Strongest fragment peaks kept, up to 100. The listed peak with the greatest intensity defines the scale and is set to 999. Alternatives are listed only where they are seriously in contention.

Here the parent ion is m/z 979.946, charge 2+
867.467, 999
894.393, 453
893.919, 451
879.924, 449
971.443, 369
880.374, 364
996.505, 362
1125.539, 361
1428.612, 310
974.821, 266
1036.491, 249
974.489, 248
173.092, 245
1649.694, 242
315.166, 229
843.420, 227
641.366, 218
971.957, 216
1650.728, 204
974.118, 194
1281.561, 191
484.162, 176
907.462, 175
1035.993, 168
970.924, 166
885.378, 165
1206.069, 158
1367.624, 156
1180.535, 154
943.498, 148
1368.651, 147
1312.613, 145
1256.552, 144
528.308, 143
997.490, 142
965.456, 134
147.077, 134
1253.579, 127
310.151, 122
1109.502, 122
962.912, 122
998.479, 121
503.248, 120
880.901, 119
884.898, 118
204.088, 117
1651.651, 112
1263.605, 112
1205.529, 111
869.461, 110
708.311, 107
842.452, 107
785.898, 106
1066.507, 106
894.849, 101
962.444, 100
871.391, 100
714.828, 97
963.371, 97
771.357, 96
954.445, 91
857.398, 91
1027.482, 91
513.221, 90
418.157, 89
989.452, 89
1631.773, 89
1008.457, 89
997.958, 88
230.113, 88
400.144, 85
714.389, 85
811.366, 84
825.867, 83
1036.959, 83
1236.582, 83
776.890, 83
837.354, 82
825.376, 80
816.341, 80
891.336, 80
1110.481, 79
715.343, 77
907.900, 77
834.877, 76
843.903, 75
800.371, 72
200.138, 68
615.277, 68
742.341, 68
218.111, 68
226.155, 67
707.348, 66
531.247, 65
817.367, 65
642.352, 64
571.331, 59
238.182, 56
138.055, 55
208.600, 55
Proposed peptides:
#1 GSESGIFTNTKESSSHHPG	confident, 99%
Molecular formula: C81H123N25O32 | Calculated monoisotopic mass: 1957.8766 Da | Explained intensity: 31% | Backbone bonds with an ion: 12 of 18 | Protein: Fibrinogen alpha chain (FGA, P02671) | Protein's organism: Homo sapiens | Neutral mass: 1957.877 Da
Labelled peaks:
m/z 173.09: y2+
m/z 310.15: y3+
m/z 400.14: b5-H2O+
m/z 418.16: b5+
m/z 503.25: a6+
m/z 513.22: b6-H2O+
m/z 531.25: b6+
m/z 708.31: y7+
m/z 714.83: y13++
m/z 771.36: y14++
m/z 816.34: b16-H2O++
m/z 825.38: b16++
m/z 825.87: b16++ isotope
m/z 834.88: y16-NH3++
m/z 837.35: y8+
m/z 843.42: y16++
m/z 884.90: b17-H2O++
m/z 885.38: b17-NH3++
m/z 893.92: b17++
m/z 907.90: y17++
m/z 965.46: y9+
m/z 970.92: precursor-H2O++
m/z 971.44: precursor-NH3++
m/z 971.96: precursor-NH3++ isotope
m/z 1066.51: y10+
m/z 1180.54: y11+
m/z 1263.61: y12-H2O+
m/z 1281.56: y12+
m/z 1428.61: y13+
m/z 1631.77: b16-H2O+
m/z 1649.69: b16+

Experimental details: Sample organism: Homo sapiens. Sample details: material: blood serum; clinical group: healthy; extract: endogenous peptides (below 10 kDa ultrafiltrate, C18 desalted). The peptides were analyzed without enzymatic digestion. The instrument in this experiment was Q Exactive HF.